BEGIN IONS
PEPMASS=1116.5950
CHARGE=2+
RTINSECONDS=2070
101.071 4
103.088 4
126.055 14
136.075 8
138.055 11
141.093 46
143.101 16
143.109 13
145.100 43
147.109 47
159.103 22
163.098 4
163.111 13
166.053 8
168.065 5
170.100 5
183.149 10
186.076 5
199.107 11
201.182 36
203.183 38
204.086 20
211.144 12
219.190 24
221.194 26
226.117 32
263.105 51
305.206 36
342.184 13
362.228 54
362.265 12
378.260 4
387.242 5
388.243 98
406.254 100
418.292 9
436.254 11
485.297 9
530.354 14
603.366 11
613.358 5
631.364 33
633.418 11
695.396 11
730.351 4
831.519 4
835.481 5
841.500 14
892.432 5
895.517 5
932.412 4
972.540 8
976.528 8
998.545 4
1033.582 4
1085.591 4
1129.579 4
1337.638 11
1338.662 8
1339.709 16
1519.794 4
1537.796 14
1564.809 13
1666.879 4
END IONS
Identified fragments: 166.053 is y1; 263.105 is y2; 695.396 is y3; 895.517 is y5; 406.254 is b1; 631.364 is b3; 841.500 is b5; 972.540 is b6; 1337.638 is b9; 1537.796 is b11; 199.107 is y2-CH4SO; 831.519 is y5-CH4SO; 485.297 is b2-H2O; 613.358 is b3-H2O; 1519.794 is b11-H2O; 976.528 is b12-H2O²⁺; 378.260 is a1; 603.366 is a3; 342.184 is internal PIM; 436.254 is internal PQPI; 633.418 is internal TVK[+304.2054]; 730.351 is internal PQPIMY; 101.071 is imm Q; 136.075 is imm Y
Peptide call: [+304.2054]-TPQPIMYSDTVK[+304.2054]PM[+15.9949] (high, 90%); or [+304.2054]-TPQPIMYSDTVK[+304.2054]P[+15.9949]M (very low, 10%)
The fragments leave the site open.
Modified residues: an iTRAQ 8-plex tag on the N-terminus, an iTRAQ 8-plex tag on K12 and oxidation on M14
Chemical formula: C85[13C]14H162N22[15N]2O29S2
Calculated mass: 2231.1791 Da
Matched intensity: 33%
Cleavages seen: 8 of 13
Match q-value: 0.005
Peptide ends: one end was not made by the enzyme

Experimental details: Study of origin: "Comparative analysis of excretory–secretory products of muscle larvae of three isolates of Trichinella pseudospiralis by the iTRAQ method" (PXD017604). The sample comes from Trichinella pseudospiralis. Conditions of this sample: material: excretory-secretory products of muscle larvae; time: muscle larva stage; isolates mixed: USA, Australia, Russia (2 channels each). Enzyme: trypsin. Which instrument? Q Exactive.